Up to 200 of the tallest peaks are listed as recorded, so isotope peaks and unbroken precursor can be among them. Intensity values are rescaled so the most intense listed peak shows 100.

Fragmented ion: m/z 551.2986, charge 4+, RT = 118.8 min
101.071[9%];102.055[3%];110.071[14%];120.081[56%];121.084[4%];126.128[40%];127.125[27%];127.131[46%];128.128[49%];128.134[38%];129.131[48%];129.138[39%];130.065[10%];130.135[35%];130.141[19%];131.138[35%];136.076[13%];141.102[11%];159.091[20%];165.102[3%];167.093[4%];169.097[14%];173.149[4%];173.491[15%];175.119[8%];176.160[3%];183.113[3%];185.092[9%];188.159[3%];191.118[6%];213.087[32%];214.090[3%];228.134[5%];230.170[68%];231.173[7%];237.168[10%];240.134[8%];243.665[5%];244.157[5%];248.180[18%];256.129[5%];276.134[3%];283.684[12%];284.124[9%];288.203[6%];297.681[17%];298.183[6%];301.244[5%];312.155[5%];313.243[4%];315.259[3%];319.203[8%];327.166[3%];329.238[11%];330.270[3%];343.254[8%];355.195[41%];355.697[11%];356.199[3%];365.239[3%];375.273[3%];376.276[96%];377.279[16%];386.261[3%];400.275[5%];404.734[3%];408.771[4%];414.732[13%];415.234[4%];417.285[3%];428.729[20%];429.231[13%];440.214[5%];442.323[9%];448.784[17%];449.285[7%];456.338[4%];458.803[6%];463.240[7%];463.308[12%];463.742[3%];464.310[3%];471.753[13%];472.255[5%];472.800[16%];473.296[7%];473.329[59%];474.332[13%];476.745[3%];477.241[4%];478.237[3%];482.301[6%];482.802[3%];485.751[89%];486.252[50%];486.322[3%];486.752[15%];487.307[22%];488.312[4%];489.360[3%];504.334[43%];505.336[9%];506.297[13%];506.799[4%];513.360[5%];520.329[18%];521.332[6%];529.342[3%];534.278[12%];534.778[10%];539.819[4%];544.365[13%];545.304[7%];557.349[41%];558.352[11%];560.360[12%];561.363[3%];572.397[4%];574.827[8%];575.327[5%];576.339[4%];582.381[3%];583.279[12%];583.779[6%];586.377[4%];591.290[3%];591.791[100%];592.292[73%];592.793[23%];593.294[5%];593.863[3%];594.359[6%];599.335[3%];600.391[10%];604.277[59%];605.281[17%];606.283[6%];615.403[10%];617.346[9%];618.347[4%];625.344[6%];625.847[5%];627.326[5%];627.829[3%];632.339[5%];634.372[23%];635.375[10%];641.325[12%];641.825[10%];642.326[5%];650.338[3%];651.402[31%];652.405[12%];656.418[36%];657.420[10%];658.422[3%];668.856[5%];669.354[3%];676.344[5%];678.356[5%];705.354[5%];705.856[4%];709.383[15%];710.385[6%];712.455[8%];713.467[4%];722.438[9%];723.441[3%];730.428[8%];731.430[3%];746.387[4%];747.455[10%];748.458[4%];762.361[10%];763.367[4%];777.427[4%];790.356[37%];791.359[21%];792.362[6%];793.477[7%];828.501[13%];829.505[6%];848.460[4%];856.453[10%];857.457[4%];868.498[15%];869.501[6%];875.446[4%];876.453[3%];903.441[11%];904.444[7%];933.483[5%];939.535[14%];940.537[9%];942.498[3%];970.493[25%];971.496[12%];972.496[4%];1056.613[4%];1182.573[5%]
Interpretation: [TMT6plex]-LGH[Carbamidomethyl]DFNPDVQAAFQK[TMT6plex], probable
Share of listed intensity explained: 59%; Backbone bonds with an ion: 14 of 14; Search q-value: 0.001; Observed mass: 2201.165 Da
Fragment assignments:
* 101.07 = immonium Q
* 110.07 = immonium H
* 120.08 = immonium F
* 121.08 = immonium F iso1
* 126.13 = reporter
* 127.13 = reporter
* 127.13 = reporter
* 128.13 = reporter
* 128.13 = reporter
* 129.13 = reporter
* 129.14 = reporter
* 130.14 = reporter
* 130.14 = reporter
* 131.14 = reporter
* 185.09 = int PD-CO
* 213.09 = int PD
* 214.09 = int PD iso1
* 228.13 = int VQ
* 230.17 = tag ion
* 231.17 = tag ion iso1
* 244.16 = y2-NH3(2+)
* 276.13 = int FQ
* 297.68 = b3(2+)
* 298.18 = b3(2+) iso1
* 312.16 = int PDV
* 315.26 = a1
* 343.25 = b1
* 355.20 = b4(2+)
* 355.70 = b4(2+) iso1
* 356.20 = b4(2+) iso2
* 376.28 = y1
* 377.28 = y1 iso1
* 400.28 = b2
* 428.73 = b5(2+)
* 429.23 = b5(2+) iso1
* 440.21 = int PDVQ
* 476.75 = b6-H2O(2+)
* 477.24 = b6-NH3(2+)
* 485.75 = b6(2+)
* 486.25 = b6(2+) iso1
* 486.32 = y2-H2O
* 486.75 = b6(2+) iso2
* 487.31 = y2-NH3
* 488.31 = y2-NH3 iso1
* 504.33 = y2
* 505.34 = y2 iso1
* 534.28 = b7(2+)
* 534.78 = b7(2+) iso1
* 583.28 = b8-NH3(2+)
* 583.78 = b8-NH3(2+) iso1
* 591.79 = b8(2+)
* 592.29 = b8(2+) iso1
* 592.79 = b8(2+) iso2
* 593.29 = b8(2+) iso3
* 594.36 = b3
* 634.37 = y3-NH3
* 635.38 = y3-NH3 iso1
* 641.33 = b9(2+)
* 641.83 = b9(2+) iso1
* 642.33 = b9(2+) iso2
* 651.40 = y3
* 652.41 = y3 iso1
* 705.35 = b10(2+)
* 705.86 = b10(2+) iso1
* 709.38 = b4
* 710.39 = b4 iso1
* 722.44 = y4
* 723.44 = y4 iso1
* 793.48 = y5
* 856.45 = b5
* 857.46 = b5 iso1
* 942.50 = a6
* 970.49 = b6
* 971.50 = b6 iso1
* 972.50 = b6 iso2
* 1182.57 = b8

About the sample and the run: The sample under study is from Sus scrofa domesticus. Sample conditions: strain: Large White; material: myocardial tissue. The enzyme used for digestion was trypsin. The spectra come from Orbitrap Fusion, and fragmentation was by HCD.